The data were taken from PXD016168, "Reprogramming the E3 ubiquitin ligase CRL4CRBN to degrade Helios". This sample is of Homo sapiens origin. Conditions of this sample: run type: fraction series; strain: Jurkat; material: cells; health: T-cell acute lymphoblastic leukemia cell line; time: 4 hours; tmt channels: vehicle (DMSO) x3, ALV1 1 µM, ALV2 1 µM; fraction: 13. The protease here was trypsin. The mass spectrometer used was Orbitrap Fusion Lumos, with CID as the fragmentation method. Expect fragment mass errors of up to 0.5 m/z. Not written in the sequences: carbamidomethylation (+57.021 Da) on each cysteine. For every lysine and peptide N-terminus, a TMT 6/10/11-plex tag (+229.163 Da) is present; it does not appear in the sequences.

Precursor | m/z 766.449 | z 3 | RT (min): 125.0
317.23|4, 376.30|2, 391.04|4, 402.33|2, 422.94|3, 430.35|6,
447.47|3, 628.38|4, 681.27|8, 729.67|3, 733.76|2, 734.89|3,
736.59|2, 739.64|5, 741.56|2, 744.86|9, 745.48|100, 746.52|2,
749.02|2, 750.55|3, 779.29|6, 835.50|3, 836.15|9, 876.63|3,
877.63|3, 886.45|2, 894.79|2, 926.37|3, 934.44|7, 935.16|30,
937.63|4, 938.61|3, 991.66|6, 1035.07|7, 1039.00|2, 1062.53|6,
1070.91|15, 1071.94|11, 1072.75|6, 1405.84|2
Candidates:
#1 SLPPLRPQQNPVLPVAGER (0.99)
Chemical formula: C100[13C]4H174N29[15N]O28
Share of listed intensity explained: 19%
Cleavages seen: 7 of 18
Protein's organism: Homo sapiens
Termini: one end was not made by the enzyme
Residues whose order the peaks leave open: P3-R6, P7-N10, P14-R19
Fragment ions:
b1: 317.23
a2: 402.33
b2: 430.35
b6^2: 447.47
y6: 628.38
b10^2: 681.27
b11^2: 729.67
y7: 741.56
b12^2: 779.29
b13^2: 835.50
b6-NH3: 876.63
y17^2: 934.44
y9: 937.63
y9 13C: 938.61